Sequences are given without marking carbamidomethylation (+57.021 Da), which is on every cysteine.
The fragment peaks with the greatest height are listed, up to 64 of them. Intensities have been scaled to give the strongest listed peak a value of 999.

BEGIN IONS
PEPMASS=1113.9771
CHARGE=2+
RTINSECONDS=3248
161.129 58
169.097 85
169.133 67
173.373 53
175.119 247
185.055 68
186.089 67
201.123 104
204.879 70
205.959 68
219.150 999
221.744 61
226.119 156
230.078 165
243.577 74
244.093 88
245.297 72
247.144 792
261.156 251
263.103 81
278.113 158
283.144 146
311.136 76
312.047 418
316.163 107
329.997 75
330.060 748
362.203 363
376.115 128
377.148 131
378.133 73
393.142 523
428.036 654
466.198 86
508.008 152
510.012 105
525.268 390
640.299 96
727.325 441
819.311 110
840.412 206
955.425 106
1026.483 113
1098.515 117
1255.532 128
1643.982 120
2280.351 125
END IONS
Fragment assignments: 261.156 is y_2 +NK | 362.203 is y_3 +T | 525.268 is y_4 +Y | 640.299 is y_5 +D | 727.325 is y_6 +S | 840.412 is y_7 +L | 955.425 is y_8 +D | 1026.483 is y_9 +A | 1255.532 is y_11 +ND | 247.144 is b_2 +VF | 219.150 is a_2 | 186.089 is AN internal | 201.123 is LS internal | 230.078 is ND internal | 263.103 is DF internal | 278.113 is YN internal | 377.148 is NDF internal | 378.133 is DFD internal | 393.142 is YND internal
Sequence: VFYNDFDANDADLSDYTNK (99%)
Chemical formula: C98H135N23O37
Theoretical neutral mass: 2225.9389 Da
Intensity explained: 54%
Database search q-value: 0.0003
Neutral mass: 2225.940 Da

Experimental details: Runs appear to be phosphoproteomic analyses (HAMMOC phosphopeptide enrichment) of Klebsiella pneumoniae and a magA-related sample. enzyme=trypsin.